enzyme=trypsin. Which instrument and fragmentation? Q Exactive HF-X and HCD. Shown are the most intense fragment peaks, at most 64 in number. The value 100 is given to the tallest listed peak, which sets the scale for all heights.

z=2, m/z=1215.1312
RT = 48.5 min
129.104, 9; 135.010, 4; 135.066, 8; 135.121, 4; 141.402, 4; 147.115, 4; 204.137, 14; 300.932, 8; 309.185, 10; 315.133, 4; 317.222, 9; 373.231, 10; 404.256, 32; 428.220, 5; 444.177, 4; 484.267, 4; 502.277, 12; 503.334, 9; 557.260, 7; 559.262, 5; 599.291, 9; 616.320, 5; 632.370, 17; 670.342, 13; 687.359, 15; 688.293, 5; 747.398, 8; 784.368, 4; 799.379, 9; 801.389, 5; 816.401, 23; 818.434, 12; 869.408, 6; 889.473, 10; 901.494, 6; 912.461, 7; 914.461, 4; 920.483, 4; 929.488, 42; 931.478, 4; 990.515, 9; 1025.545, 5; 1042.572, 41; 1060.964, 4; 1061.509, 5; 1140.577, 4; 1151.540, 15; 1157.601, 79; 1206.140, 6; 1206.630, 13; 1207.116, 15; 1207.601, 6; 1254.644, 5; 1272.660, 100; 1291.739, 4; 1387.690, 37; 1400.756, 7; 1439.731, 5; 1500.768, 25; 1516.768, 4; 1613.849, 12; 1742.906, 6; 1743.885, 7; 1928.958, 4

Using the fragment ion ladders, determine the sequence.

In neutral form, the 2+ precursor at m/z 1215.1312 has a mass of 2428.248 Da.

The y series is read from the C-terminus and starts from water plus a proton (19.018):
y1 147.115: +128.097 = K
y2 204.137: +57.022 = G
y3 317.222: +113.085 = L/I
y4 404.256: +87.034 = S
y6 632.370: +228.114 = a gap that could be D + L/I, or E + V
y7 747.398: +115.028 = D
y8 818.434: +71.036 = A
y9 889.473: +71.039 = A
y10 990.515: +101.042 = T
y? 1272.660: +282.145 = a gap of unknown composition
y? 1387.690: +115.030 = D
y? 1500.768: +113.078 = L/I
y? 1613.849: +113.081 = L/I
y? 1742.906: +129.057 = E
Beyond the last y ion, up to the whole peptide (MH+): 686.35 = a gap of unknown composition

b ladder (N-terminus first), start = proton (1.007):
b? 373.231: +372.224 = a gap of unknown composition
b? 502.277: +129.046 = E
b? 616.320: +114.043 = N
b? 687.359: +71.039 = A
b? 816.401: +129.042 = E
b? 929.488: +113.087 = L/I
b? 1042.572: +113.084 = L/I
b? 1157.601: +115.029 = D
b? 1254.644: +97.043 = P
b? 1439.731: +185.087 = a gap that could be A + N, or G + Q

Sequence with mass gaps: [372.224 Da]ENAELLDP[185.087 Da]TAAD[228.114 Da]SLGK. I and L are not distinguished.

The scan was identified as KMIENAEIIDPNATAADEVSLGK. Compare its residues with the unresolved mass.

- KMI: calculated 372.220, observed 372.224
- NA: calculated 185.080, observed 185.087
- EV: calculated 228.111, observed 228.114
Total: 2428.216 Da calculated, 2428.248 Da from the precursor.

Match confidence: 99%
Matched peaks:
129.10	y1-H2O
147.12	y1
204.14	y2
315.13	int ENA
317.22	y3
373.23	b3
404.26	y4
428.22	int IENA
444.18	int ENAE
484.27	b4-H2O
502.28	b4
599.29	b5-NH3
616.32	b5
632.37	y6
687.36	b6
747.40	y7
799.38	b7-NH3
816.40	b7
818.43	y8
889.47	y9
901.49	a8
912.46	b8-NH3
929.49	b8
990.52	y10
1025.55	b9-NH3
1042.57	b9
1140.58	b10-NH3
1157.60	b10
1254.64	b11
1272.66	y13
1387.69	y14
1439.73	b13
1500.77	y15
1613.85	y16
1742.91	y17